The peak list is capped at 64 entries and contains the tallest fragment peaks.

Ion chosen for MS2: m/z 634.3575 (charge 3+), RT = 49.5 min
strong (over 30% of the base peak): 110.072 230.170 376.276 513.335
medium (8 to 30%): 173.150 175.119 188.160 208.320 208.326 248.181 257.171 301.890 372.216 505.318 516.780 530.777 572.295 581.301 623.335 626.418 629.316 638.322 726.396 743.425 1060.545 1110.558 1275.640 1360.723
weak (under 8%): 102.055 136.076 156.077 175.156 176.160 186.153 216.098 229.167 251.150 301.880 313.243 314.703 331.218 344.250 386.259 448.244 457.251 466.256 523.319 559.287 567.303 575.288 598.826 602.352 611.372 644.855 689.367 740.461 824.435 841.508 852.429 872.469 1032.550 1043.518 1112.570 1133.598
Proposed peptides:
- [+229.1629]-RLEDTSETNLHK[+229.1629] - 0.99
Chemical formula: C75[13C]8H139N21[15N]2O27 | Calculated mass: 1900.0420 Da | Error: +4.6 ppm | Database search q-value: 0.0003 | Precursor neutral mass: 1900.051 Da
Ions assigned: [(102.055, "Imm-E"), (110.072, "Imm-H"), (216.098, "int(TN)"), (230.170, "cleaved tag"), (251.150, "int(LH)"), (257.171, "y2(2+)"), (314.703, "b3(2+)"), (372.216, "b4(2+)"), (376.276, "y1"), (457.251, "b6-18(2+)"), (466.256, "b6(2+)"), (513.335, "y2"), (530.777, "b7(2+)"), (572.295, "b8-18(2+)"), (581.301, "b8(2+)"), (611.372, "b3-17"), (626.418, "y3"), (629.316, "b9-18(2+)"), (638.322, "b9(2+)"), (726.396, "b4-17"), (740.461, "y4"), (743.425, "b4"), (841.508, "y5"), (1032.550, "a7"), (1043.518, "b7-17"), (1060.545, "b7"), (1275.640, "b9")]

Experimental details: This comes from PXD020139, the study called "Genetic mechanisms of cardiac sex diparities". The sample was prepared from Mus musculus. Sample details: material: heart; mixed conditions: sexes and strains or genotypes in one TMT set; fraction: 3. enzyme=trypsin. For these measurements the instrument was Q Exactive HF and fragmentation was done by HCD.